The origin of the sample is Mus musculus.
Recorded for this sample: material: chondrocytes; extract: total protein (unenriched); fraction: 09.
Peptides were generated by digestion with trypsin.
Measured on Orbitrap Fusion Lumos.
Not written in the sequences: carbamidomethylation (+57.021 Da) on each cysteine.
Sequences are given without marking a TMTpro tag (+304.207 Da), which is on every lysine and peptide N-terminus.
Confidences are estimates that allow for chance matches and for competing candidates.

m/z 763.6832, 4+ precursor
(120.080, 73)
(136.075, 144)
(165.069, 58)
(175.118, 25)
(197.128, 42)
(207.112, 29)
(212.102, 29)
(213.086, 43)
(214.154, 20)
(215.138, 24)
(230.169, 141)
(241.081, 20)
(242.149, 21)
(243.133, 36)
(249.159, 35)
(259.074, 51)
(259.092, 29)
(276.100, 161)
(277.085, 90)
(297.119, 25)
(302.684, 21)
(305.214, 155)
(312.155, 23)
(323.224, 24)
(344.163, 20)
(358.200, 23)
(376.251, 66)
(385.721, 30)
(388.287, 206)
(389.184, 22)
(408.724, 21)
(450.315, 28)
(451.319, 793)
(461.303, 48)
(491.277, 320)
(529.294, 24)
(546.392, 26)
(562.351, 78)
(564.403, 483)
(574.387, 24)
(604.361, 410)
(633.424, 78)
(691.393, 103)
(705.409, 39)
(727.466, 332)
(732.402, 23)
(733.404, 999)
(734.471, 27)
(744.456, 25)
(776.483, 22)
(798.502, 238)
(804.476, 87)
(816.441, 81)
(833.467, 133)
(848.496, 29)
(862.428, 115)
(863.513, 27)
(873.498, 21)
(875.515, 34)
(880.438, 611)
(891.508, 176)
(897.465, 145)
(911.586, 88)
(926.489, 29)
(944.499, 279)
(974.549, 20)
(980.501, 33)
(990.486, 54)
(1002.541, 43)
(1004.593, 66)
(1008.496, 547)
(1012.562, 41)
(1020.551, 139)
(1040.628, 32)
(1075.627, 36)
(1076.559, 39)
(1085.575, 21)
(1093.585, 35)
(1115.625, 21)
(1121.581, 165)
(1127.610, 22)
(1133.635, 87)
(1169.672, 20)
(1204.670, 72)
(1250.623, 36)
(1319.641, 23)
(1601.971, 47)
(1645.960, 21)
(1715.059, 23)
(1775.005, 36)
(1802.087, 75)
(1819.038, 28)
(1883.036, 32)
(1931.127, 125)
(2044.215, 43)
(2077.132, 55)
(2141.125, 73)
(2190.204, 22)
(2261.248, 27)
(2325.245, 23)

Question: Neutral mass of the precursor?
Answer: Neutral mass = 4 × (m/z − 1.00728) = 3050.704 Da.

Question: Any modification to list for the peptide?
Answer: Yes. Modification(s): oxidation on M5.

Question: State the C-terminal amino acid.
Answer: Lysine [K].

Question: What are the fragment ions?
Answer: {"451.319": "y1 +K", "564.403": "y2 +L", "727.466": "y3 +Y", "798.502": "y4 +A", "911.586": "y5 +L", "1040.628": "y6 +E", "1169.672": "y7 +E", "1601.971": "y8 +K", "1715.059": "y9 +L", "1802.087": "y10 +S", "1931.127": "y11 +E", "2044.215": "y12 +I", "376.251": "b1 +A", "491.277": "b2 +D", "604.361": "b3 +L", "733.404": "b4 +E", "880.438": "b5 +M[+15.9949]", "1008.496": "b6 +Q", "1121.581": "b7 +I", "1250.623": "b8 +E", "1883.036": "b11 +SLK", "2141.125": "b13 +EE", "1127.610": "b14++ +L", "2325.245": "b15 +A", "546.392": "y2-H2O", "816.441": "b5-CH4SO", "862.428": "b5-H2O", "944.499": "b6-CH4SO", "990.486": "b6-H2O", "1319.641": "b9-H2O", "1819.038": "b11-CH4SO", "2077.132": "b13-CH4SO", "2190.204": "b14-CH4SO", "2261.248": "b15-CH4SO", "705.409": "a4", "980.501": "a6", "1093.585": "a7", "214.154": "int. QI-CO", "215.138": "int. LE-CO", "241.081": "int. EE-H2O", "242.149": "int. QI", "243.133": "int. LE", "259.074": "int. EM[+15.9949]-H2O", "259.092": "int. EE", "276.100": "int. M[+15.9949]Q", "277.085": "int. EM[+15.9949]", "389.184": "int. M[+15.9949]QI", "562.351": "int. KE", "633.424": "int. SLK", "691.393": "int. KEE", "804.476": "int. LKEE", "136.075": "imm(Y)", "305.214": "tag ion"}

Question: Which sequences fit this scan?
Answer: ADLEM[+15.9949]QIESLKEELAYLK
Probability correct: 0.99
Alternative assignments: none

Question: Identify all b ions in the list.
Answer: b1, b2, b3, b4, b5, b6, b7, b8, b11, b13, b14 and b15.

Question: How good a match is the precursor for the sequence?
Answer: Computed m/z 763.6831, giving +0.2 ppm error.

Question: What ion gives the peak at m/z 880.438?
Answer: Ion b5 is the peak at m/z 880.438: the first 5 residues (ADLEM), charge 1+.